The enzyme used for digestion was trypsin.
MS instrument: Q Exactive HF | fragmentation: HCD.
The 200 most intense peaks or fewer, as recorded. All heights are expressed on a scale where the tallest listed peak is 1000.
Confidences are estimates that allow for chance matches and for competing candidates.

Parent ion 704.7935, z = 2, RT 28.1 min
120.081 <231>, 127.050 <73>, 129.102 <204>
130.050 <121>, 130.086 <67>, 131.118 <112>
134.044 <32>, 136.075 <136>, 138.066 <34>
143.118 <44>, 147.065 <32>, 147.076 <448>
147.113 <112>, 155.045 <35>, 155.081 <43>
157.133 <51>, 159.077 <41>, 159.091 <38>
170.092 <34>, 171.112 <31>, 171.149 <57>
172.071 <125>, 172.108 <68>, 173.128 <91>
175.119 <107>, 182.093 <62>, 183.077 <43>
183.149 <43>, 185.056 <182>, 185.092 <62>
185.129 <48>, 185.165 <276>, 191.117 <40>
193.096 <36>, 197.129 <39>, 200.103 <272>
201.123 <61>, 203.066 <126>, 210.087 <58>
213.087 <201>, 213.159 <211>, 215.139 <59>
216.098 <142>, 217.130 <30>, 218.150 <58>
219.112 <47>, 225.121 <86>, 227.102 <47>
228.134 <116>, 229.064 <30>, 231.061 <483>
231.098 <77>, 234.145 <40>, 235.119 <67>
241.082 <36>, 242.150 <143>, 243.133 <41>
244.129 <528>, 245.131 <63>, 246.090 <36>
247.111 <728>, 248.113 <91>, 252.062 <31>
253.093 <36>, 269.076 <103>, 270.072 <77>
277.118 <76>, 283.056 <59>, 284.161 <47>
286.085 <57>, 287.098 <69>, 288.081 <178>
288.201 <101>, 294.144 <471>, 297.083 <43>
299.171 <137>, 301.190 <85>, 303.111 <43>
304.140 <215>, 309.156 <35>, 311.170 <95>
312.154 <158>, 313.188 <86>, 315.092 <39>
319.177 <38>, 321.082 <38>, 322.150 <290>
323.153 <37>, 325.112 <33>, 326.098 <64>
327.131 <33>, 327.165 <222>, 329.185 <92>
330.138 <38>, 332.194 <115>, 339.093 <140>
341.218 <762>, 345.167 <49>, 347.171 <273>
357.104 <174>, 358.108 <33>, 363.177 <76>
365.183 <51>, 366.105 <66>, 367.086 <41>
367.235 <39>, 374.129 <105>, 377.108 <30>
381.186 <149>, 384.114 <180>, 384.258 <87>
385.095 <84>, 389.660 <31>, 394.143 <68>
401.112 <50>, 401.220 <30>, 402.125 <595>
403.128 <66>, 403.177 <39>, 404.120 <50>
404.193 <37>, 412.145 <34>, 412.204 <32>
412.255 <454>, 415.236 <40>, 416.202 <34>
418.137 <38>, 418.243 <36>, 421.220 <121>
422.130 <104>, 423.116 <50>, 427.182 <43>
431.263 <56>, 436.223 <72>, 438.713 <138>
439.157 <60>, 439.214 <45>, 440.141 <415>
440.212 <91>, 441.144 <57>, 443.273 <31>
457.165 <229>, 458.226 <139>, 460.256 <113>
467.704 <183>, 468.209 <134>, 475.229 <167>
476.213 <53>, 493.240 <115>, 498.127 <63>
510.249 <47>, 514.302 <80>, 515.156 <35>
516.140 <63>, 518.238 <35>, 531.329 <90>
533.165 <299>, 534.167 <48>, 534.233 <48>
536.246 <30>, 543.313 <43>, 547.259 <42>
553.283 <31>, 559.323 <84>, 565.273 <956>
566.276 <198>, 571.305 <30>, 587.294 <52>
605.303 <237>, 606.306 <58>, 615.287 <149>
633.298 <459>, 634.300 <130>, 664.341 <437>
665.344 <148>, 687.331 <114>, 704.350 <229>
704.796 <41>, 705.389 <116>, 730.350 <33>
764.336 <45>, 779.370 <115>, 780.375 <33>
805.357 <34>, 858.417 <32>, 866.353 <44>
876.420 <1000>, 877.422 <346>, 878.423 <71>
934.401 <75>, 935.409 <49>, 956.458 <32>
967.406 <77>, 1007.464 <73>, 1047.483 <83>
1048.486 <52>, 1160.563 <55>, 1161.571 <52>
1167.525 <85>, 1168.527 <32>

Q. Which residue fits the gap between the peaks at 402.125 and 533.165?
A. Observed 131.040, residue mass 131.040, matched to methionine (M).

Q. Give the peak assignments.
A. 147.076 y1 +Q, 244.129 y2 +P, 381.186 y3 +H, 565.273 y5 +PS, 664.341 y6 +V, 779.370 y7 +D, 876.420 y8 +P, 438.713 y8^2, 1007.464 y9 +M, 231.061 b2 +DD, 288.081 b3 +G, 402.125 b4 +N, 533.165 b5 +M, 130.050 y1-NH3, 227.102 y2-NH3, 363.177 y3-H2O, 547.259 y5-H2O, 858.417 y8-H2O, 270.072 b3-H2O, 384.114 b4-H2O, 385.095 b4-NH3, 515.156 b5-H2O, 516.140 b5-NH3, 203.066 a2, 374.129 a4, 704.796 precursor^2, 284.161 internal VPS, 287.098 internal DGN, 303.111 internal GNM, 304.140 internal PSH-H2O, 312.154 internal PDV, 322.150 internal PSH, 418.137 internal DGNM, 421.220 internal VPSH, 633.298 internal PDVPSH, 245.131 y2 isotope, 323.153 internal PSH isotope, 403.128 b4 isotope, 439.214 y8^2 isotope, 534.167 b5 isotope, 566.276 y5 isotope, 634.300 internal PDVPSH isotope, 665.344 y6 isotope, 780.375 y7 isotope, 877.422 y8 isotope, 878.423 y8 2nd isotope

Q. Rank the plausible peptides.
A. DDGNMPDVPSHPQ (very strong, 99%)